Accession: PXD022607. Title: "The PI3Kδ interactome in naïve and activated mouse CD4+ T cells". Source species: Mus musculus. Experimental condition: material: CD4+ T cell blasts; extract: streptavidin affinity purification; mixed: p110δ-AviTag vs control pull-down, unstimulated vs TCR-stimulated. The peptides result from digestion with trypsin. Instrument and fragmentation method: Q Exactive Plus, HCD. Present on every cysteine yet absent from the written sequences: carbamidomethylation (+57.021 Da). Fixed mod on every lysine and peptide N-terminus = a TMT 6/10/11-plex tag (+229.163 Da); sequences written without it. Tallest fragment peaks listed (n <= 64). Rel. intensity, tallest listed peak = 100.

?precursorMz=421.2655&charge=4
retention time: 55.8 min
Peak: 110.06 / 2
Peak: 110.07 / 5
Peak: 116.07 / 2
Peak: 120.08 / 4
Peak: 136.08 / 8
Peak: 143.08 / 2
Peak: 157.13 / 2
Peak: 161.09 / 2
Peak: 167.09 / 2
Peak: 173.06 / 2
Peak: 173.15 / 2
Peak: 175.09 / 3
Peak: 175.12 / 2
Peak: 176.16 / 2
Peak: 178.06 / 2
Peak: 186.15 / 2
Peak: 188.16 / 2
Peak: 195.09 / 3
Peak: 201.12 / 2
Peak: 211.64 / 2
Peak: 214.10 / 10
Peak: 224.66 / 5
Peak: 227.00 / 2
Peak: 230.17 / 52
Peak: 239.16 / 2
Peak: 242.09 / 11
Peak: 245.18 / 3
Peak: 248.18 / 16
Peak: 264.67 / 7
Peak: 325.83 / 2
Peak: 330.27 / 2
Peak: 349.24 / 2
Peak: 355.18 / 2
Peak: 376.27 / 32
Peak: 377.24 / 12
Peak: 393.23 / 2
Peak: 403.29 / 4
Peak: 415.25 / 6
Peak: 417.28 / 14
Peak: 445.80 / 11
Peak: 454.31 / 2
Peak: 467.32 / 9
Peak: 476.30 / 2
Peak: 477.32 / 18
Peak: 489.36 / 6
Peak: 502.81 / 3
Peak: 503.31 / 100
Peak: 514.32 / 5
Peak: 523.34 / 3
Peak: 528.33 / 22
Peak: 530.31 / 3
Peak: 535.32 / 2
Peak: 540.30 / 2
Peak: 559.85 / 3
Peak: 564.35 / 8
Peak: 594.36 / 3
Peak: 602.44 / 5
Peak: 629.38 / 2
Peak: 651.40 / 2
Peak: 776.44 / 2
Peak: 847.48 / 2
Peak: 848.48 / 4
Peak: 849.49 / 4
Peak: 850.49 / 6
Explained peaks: immonium F 120.08 | internal GD 173.06 | internal IS 201.12 | cleaved tag 230.17 | y2++ 239.16 | a1 349.24 | y1 376.27 | b1 377.24 | b3++ 417.28 | b4++ 445.80 | b2 476.30 | y2 477.32 | b5++ 503.31 | internal KGD 530.31 | b6++ 559.85 | y3 564.35 | b7-H2O++ 594.36 | internal VKGD 629.38 | y6 849.49
Best candidate: FVKGDISTK
Estimated confidence: 0.99
Molecular formula: C69[13C]12H135N14[15N]3O20; Theoretical neutral mass: 1681.0383 Da; Explained intensity: 60%; Backbone bonds with an ion: 8 of 8; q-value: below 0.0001; Order not shown by the fragments: none